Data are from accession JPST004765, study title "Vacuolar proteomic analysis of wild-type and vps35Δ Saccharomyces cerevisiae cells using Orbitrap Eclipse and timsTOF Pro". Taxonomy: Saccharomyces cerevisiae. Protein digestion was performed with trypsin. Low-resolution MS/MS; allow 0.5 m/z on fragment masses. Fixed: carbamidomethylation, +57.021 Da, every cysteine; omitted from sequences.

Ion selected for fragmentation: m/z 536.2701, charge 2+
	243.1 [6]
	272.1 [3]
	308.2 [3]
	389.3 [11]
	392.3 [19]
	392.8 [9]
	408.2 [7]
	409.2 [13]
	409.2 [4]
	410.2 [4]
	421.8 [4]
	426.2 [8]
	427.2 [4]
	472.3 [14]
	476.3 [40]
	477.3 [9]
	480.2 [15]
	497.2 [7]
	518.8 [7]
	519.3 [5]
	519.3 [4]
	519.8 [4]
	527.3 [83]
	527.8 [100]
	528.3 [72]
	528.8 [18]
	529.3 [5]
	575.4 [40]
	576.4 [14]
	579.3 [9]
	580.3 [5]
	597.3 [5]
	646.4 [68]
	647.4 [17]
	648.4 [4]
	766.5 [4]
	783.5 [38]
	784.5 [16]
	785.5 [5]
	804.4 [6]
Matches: {"QCHAVSTLR": "very strong"}
Formula: C43H74N16O14S | Intensity explained: 61% | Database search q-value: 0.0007 | Taxon: Saccharomyces cerevisiae | Stretches of unproven order: T7-R9
Matched peaks: b2-17 272.1; y3 389.3; y7(2+) 392.3; b3-18 408.2; b3-17 409.2; b3 426.2; y8(2+) 472.3; y4 476.3; y4 iso1 477.3; b4-17 480.2; b4 497.2; precursor-18(2+) 527.3; y5 575.4; y5 iso1 576.4; b5-17 579.3; y6 646.4; y6 iso1 647.4; y7 783.5; y7 iso1 784.5